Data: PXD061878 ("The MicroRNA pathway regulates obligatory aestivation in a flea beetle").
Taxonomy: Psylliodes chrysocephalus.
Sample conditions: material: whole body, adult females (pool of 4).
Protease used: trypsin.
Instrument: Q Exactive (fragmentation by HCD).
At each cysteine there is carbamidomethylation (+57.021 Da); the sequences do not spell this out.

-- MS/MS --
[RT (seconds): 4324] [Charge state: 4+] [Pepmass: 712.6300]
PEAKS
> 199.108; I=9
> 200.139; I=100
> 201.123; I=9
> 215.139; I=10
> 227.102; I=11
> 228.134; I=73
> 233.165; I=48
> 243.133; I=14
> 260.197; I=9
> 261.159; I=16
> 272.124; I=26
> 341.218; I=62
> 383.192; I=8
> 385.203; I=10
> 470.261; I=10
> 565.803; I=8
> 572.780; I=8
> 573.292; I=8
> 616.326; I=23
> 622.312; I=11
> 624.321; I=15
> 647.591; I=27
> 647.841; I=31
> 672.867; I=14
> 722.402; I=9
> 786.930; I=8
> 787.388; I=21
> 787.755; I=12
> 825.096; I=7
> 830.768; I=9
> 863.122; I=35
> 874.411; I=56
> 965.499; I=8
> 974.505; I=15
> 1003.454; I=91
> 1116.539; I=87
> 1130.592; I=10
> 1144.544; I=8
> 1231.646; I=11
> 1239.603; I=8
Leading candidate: IFPEGVFKDEIEVITGVGHYQTQIK
How sure: 0.90
PTMs: none
Formula: C132H203N31O39
Monoisotopic mass: 2846.4854 Da
Error: +1.9 ppm
Intensity explained: 32%
Bonds covered: 11 of 24
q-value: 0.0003
Source protein: Myrosinase 1-like (PSYICH_LOCUS5521, A0A9P0CJT8)
Precursor neutral mass: 2846.491 Da
Peak labels:
260.197 y2
974.505 y8
1130.592 y10
565.803 y10^2
1231.646 y11
616.326 y11^2
672.867 y12^2
722.402 y13^2
786.930 y14^2
965.499 y17^2
787.755 y21^3
830.768 y22^3
863.122 y23^3
647.591 y23^4
261.159 b2
233.165 a2
383.192 internal PEGV
647.841 y23^4 isotope